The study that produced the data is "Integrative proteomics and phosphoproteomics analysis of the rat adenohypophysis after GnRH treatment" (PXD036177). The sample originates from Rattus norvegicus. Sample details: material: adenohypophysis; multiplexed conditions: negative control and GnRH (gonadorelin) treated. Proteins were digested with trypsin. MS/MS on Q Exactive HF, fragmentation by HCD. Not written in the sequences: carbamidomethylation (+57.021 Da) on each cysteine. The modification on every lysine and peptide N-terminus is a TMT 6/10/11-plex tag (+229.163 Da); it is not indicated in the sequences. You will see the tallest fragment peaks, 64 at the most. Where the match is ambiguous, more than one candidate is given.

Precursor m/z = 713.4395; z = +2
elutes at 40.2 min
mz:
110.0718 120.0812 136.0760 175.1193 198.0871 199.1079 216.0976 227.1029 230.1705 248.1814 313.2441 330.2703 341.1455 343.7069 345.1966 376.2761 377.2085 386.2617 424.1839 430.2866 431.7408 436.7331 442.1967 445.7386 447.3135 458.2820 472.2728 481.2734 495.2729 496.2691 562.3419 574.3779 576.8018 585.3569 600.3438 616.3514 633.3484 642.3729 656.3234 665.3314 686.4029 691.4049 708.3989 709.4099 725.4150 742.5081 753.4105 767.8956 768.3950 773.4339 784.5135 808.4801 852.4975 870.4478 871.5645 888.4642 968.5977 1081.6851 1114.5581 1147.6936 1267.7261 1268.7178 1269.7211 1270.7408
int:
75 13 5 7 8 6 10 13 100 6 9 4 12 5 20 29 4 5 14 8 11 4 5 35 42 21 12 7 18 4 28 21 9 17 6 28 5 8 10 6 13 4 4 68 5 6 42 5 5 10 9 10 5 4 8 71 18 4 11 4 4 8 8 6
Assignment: DLPSPLPTK
Assignment confidence: high, 90%
Mods: only the fixed ones
Molecular formula: C60[13C]8H114N12[15N]2O18
Monoisotopic mass: 1424.8645 Da
Mass error: -0.0 ppm
Matched intensity: 25%
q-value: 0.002
Source protein: Cold shock domain-containing protein C2 (Csdc2, Q63430)
Taxon: Rattus norvegicus
Stretches of unproven order: P3-S4, P5-L6, P7-T8
Explained peaks:
intact tag	230.1705
b1	345.1966
y1	376.2761
a2	430.2866
b2	458.2820
y3	574.3779
b4	642.3729
y5	784.5135
b6	852.4975
y7	968.5977
y8	1081.6851